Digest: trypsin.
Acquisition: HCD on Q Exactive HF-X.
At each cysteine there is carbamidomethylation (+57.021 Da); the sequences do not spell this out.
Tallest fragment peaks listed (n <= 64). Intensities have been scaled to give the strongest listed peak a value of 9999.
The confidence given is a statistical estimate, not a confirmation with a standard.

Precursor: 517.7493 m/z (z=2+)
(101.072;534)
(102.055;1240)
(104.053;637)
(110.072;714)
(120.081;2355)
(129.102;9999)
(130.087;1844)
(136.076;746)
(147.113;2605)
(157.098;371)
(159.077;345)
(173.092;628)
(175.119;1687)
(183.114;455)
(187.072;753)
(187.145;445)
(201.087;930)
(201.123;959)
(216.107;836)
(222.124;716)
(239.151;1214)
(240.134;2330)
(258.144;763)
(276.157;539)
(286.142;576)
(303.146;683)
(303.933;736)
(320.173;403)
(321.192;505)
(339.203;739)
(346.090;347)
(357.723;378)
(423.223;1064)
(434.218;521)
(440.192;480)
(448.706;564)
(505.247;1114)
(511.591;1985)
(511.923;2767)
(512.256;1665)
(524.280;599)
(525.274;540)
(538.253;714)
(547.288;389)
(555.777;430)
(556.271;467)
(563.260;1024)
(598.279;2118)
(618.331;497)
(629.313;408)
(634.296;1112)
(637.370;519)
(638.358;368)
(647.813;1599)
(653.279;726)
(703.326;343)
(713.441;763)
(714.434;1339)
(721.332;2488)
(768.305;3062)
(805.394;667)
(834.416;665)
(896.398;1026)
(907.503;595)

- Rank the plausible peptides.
  EALSAECVR
How sure: almost certain, 99%

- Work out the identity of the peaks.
  102.06 a1, 173.09 a2, 175.12 y1, 201.09 b2, 434.22 y3, 563.26 y4, 634.30 y5, 703.33 y6-H2O, 721.33 y6, 834.42 y7

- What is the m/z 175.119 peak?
  Ion: y1. m/z: 175.119. Corresponds to the last residue (R), charge 1+.